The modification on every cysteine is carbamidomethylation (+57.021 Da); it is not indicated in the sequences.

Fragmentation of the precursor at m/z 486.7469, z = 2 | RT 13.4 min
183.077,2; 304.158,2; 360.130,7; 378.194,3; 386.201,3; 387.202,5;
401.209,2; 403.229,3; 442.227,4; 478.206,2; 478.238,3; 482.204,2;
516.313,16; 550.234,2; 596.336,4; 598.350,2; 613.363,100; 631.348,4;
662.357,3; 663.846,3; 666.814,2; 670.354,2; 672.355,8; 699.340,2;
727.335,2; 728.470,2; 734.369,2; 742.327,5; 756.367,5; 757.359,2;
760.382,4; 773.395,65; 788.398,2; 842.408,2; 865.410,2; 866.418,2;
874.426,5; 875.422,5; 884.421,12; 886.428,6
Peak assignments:
304.158 → y2
403.229 → y3
516.313 → y4
613.363 → y5
773.395 → y6
387.202 → y6++
360.130 → b3
386.201 → y3-NH3
596.336 → y5-NH3
756.367 → y6-NH3
378.194 → y6-H2O++
884.421 → y7-NH3
442.227 → y7-H2O++
183.077 → b2-NH3
478.238 → parent-NH3++
Best hit: AQCPIVER (almost certain, 99%)
Formula: C40H69N13O13S; Precursor error: -6.8 ppm; Share of listed intensity explained: 76%; Bonds covered: 5 of 7; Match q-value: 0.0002

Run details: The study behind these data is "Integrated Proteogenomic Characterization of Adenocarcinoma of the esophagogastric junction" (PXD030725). The sample was taken from Homo sapiens. Conditions of this sample: material: esophagogastric junction tissue. Digestion was done with trypsin. Which instrument? autoflex.